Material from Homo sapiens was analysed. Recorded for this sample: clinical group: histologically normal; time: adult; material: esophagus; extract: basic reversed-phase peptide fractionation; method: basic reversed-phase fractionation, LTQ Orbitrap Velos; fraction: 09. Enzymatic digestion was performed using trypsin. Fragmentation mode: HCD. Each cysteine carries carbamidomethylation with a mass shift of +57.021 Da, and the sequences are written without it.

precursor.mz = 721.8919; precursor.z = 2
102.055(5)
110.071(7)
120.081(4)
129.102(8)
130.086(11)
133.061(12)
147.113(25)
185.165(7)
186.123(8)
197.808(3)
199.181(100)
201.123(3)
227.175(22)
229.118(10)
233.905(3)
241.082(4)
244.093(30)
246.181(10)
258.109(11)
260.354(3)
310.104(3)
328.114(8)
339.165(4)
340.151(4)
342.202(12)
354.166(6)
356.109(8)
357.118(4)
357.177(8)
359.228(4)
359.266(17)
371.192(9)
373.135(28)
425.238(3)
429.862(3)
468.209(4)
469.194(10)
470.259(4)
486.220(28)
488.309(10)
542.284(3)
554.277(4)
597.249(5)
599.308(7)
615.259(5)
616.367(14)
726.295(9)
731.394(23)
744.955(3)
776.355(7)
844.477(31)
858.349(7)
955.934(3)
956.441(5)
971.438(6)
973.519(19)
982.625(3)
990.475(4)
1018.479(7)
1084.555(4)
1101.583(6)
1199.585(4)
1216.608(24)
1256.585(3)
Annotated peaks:
imm(E) 102.055
y1-18 129.102
y1-17 130.086
y1 147.113
a2 199.181
int(LD-28) 201.123
b2 227.175
int(LD) 229.118
int(DQ) 244.093
y2 246.181
int(QQ(+0.98)) 258.109
b3 342.202
int(LDQ) 357.177
y3 359.266
int(QQ(+0.98)L) 371.192
int(DQQ(+0.98)) 373.135
b4 470.259
int(LDQQ(+0.98)) 486.220
y4 488.309
y9-18^2 542.284
b5 599.308
y5 616.367
y6 731.394
y7 844.477
y8 973.519
y9-17 1084.555
y9 1101.583
y10-17 1199.585
y10 1216.608
Top hit: LLDQQ(+0.98)LDQELVK (confidence 99%)
PTMs: deamidation on Q5
Calculated monoisotopic mass: 1441.7664 Da
Mass error: +2.0 ppm
Bonds covered: 10 of 11
From protein: Involucrin (IVL, P07476)